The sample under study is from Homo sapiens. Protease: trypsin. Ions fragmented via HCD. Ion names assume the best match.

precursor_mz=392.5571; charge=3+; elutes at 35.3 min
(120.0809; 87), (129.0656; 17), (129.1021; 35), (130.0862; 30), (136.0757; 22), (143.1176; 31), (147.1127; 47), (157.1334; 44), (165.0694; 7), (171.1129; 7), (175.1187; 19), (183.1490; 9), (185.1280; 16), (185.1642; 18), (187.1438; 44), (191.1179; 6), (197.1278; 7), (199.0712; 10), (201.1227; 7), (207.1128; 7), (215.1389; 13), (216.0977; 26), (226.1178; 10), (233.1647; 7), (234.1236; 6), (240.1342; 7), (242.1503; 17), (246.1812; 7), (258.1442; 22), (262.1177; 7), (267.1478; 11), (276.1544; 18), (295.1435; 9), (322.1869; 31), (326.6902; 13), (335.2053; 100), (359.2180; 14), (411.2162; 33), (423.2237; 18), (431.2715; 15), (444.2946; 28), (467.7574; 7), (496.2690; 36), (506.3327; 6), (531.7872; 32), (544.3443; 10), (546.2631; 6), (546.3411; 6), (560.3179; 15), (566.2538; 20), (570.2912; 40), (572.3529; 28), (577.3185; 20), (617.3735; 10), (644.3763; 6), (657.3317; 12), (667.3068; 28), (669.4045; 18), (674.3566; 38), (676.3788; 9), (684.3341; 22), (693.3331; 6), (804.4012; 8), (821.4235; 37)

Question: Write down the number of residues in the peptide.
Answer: 10 residues long.

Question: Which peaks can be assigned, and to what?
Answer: 120.0809 = imm. F, 147.1127 = y1+, 157.1334 = a2+, 674.3566 = y5+, 821.4235 = y6+, 496.2690 = y8++, 129.1021 = y1-H2O+, 411.2162 = y6++, 531.7872 = y9++, 130.0862 = y1-NH3+, 242.1503 = b3+, 185.1280 = b2+, 431.2715 = y3+, 560.3179 = y4+, 657.3317 = y5-NH3+, 804.4012 = y6-NH3+, 467.7574 = y7++

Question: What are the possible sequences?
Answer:
#1 LAGLFNEQRK 99%

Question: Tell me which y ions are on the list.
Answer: y1, y3, y4, y5, y6, y7, y8 and y9.

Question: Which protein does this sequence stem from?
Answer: Hypoxia up-regulated protein 1 (HYOU1, Q9Y4L1), residues 283 to 292.

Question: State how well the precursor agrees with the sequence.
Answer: Computed m/z 392.5559, giving +3.1 ppm error.

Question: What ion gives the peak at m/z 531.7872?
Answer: That's y9++ at m/z 531.7872, in other words the last 9 residues (AGLFNEQRK), charge 2+.